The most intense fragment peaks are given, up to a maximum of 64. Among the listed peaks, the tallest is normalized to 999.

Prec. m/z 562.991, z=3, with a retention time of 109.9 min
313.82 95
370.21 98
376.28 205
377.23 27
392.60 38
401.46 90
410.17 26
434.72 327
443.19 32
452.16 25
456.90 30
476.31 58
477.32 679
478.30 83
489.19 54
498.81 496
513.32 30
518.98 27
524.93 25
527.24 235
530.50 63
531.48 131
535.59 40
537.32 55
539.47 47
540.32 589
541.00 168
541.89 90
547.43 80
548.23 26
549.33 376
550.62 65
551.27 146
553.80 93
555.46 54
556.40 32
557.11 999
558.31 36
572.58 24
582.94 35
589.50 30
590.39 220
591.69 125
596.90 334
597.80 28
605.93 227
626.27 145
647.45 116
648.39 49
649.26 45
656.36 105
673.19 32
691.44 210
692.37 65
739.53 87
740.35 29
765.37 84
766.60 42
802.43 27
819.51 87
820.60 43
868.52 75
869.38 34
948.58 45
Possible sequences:
1. (+229.16)-MQHLEQTLTK(+229.16), probability 99%
Modified residues: a TMT 6/10/11-plex tag on the N-terminus and a TMT 6/10/11-plex tag on K10; Monoisotopic mass: 1685.9540 Da; Matched intensity: 75%; Bond coverage: 8 of 9; Stretches of unproven order: M1-Q2
Assignments:
313.82 95 b3++
370.21 98 b4++
376.28 205 y1
377.23 27 y1 iso1
392.60 38 unassigned
401.46 90 y5-H2O++
410.17 26 unassigned
434.72 327 b5++
443.19 32 unassigned
452.16 25 unassigned
456.90 30 unassigned
476.31 58 unassigned
477.32 679 y2
478.30 83 y2 iso1
489.19 54 b2
498.81 496 b6++
513.32 30 unassigned
518.98 27 unassigned
524.93 25 unassigned
527.24 235 unassigned
530.50 63 unassigned
531.48 131 y7++
535.59 40 unassigned
537.32 55 unassigned
539.47 47 unassigned
540.32 589 b7-H2O++
541.00 168 unassigned
541.89 90 unassigned
547.43 80 unassigned
548.23 26 unassigned
549.33 376 b7++
550.62 65 unassigned
551.27 146 unassigned
553.80 93 unassigned
555.46 54 unassigned
556.40 32 unassigned
557.11 999 prec-H2O+++
558.31 36 unassigned
572.58 24 unassigned
582.94 35 unassigned
589.50 30 unassigned
590.39 220 y3
591.69 125 unassigned
596.90 334 b8-H2O++
597.80 28 unassigned
605.93 227 b8++
626.27 145 b3
647.45 116 b9-H2O++
648.39 49 unassigned
649.26 45 unassigned
656.36 105 b9++
673.19 32 unassigned
691.44 210 y4
692.37 65 y4 iso1
739.53 87 b4
740.35 29 b4 iso1
765.37 84 unassigned
766.60 42 unassigned
802.43 27 unassigned
819.51 87 y5
820.60 43 y5 iso1
868.52 75 b5
869.38 34 b5 iso1
948.58 45 y6

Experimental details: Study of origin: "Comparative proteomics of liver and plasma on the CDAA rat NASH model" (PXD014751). organism=Rattus norvegicus. Digestion of the proteins employed trypsin. Instrument: Orbitrap Fusion Lumos; fragmentation: CID. The fragment scans are low resolution (about ±0.5 m/z).